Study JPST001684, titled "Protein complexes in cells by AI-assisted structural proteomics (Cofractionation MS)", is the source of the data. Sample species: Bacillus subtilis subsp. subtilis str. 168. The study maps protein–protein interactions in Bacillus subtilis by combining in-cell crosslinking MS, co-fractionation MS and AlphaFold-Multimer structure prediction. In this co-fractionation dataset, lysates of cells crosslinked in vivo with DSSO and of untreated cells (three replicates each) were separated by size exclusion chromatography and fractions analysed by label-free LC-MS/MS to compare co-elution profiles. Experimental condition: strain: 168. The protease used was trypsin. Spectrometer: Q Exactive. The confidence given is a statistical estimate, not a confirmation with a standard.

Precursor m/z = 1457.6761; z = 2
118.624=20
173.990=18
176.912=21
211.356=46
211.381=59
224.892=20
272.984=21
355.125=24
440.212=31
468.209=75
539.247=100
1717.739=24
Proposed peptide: [Gln->pyro-Glu]-QADGLALSGDEEPEETASADVERDVVTK [low]
Neutral mass: 2913.338 Da
Fragment ions:
b4	355.125
b5	468.209
b6	539.247
a5	440.212